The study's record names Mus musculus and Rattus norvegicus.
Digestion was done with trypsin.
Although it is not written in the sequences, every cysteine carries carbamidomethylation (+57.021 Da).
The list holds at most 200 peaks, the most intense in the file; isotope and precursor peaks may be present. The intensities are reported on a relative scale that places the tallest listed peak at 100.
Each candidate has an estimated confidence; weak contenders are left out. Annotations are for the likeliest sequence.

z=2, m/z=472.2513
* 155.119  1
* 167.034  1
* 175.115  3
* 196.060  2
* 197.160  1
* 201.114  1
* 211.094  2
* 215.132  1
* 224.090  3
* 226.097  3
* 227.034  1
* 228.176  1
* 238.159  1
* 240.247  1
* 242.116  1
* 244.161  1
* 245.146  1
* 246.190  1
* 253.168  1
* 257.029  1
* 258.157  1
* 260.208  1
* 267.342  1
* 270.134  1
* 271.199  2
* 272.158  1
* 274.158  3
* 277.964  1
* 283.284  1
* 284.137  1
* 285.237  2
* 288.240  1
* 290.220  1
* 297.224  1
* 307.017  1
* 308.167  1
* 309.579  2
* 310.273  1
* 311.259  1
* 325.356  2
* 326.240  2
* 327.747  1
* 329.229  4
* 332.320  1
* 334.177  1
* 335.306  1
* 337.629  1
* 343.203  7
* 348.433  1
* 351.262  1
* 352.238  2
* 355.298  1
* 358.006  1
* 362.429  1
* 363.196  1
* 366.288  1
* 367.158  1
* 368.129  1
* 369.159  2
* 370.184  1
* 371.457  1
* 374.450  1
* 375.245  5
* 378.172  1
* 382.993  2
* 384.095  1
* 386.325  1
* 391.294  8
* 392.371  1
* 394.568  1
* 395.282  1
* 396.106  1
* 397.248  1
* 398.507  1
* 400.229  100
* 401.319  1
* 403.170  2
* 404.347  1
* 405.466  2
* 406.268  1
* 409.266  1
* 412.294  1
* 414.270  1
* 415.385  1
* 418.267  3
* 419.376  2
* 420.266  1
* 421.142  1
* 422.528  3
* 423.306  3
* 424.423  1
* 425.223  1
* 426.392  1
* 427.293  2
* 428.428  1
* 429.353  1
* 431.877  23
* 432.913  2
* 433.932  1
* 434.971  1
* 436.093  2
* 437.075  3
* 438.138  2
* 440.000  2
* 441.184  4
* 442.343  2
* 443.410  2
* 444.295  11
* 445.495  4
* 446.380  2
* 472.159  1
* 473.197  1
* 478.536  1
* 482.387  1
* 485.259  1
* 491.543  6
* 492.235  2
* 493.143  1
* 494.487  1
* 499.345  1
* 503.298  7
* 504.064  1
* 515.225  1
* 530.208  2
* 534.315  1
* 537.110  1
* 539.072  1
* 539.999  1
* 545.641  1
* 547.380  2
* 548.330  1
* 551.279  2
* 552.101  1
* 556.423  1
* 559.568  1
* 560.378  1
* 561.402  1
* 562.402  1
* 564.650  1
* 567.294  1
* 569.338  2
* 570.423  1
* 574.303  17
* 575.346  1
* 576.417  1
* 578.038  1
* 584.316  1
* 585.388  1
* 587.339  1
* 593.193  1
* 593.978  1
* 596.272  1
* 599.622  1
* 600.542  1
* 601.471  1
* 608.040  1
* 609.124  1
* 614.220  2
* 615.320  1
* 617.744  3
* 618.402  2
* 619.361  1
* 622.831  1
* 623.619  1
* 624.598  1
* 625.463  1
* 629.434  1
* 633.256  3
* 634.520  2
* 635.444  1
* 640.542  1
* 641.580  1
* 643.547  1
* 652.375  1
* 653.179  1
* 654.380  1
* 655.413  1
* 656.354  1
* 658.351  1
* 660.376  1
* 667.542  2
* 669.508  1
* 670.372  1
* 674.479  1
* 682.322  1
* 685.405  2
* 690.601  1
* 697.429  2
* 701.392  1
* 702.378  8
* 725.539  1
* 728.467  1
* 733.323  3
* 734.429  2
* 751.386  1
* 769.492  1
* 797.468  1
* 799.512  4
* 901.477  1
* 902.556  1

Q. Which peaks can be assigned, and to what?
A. 175.115 is y1, 375.245 is y3, 503.298 is y4, 702.378 is y6, 400.229 is y7++, 242.116 is b3, 370.184 is b4, 551.279 is b6-H2O, 751.386 is b8-H2O, 425.223 is internal PQAQ

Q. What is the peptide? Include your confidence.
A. GSPQAQTVR - firm

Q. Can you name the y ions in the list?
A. y1, y3, y4, y6 and y7.

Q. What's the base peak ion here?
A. The peak at m/z 400.229 is y7++: the last 7 residues (PQAQTVR), charge 2+.